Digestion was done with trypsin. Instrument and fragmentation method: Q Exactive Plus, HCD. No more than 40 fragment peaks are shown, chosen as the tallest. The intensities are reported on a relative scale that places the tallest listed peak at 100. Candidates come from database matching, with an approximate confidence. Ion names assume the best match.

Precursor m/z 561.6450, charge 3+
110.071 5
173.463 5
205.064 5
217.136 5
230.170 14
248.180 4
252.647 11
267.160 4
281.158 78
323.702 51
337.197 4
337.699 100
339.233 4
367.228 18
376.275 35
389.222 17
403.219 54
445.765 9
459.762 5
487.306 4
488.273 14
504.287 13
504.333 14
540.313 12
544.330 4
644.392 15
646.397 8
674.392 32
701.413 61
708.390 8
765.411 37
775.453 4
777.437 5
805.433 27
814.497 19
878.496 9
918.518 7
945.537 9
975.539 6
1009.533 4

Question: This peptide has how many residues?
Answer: 11 residues in total.

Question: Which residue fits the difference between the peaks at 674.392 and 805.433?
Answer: gap=131.041; residue=methionine (M); residue mass=131.040

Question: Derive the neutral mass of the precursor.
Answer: 1681.913 Da, found by subtracting 1.00728 from the m/z and multiplying the difference by 3.

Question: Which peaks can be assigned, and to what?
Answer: y1 +K(+229.16) 376.275 | y2 +Q 504.333 | y4 +M(+15.99)G 708.390 | y5 +G 765.411 | y6 +I 878.496 | y7 +M 1009.533 | b1 +(+229.16)-H 367.228 | b2 +H 504.287 | b2(2+) 252.647 | b3(2+) +G 281.158 | b4 +I 674.392 | b4(2+) 337.699 | b5 +M 805.433 | b5(2+) 403.219 | b6 +I 918.518 | b6(2+) 459.762 | b7 +G 975.539 | b7(2+) 488.273 | y2-NH3 487.306 | y3-NH3 544.330 | y4-CH4SO 644.392 | y5-CH4SO 701.413 | y6-CH4SO 814.497 | y7-CH4SO 945.537 | a1 339.233 | a4 646.397 | a5 777.437 | prec-CH4SO(3+) 540.313 | int. GM(+15.99) 205.064 | imm(H) 110.071 | whole tag 230.170

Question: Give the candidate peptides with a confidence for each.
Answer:
  (+229.16)-HHGIMIGM(+15.99)GQK(+229.16) (0.99)

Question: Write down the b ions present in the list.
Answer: b1, b2, b3, b4, b5, b6 and b7.

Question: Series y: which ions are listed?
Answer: y1, y2, y4, y5, y6 and y7.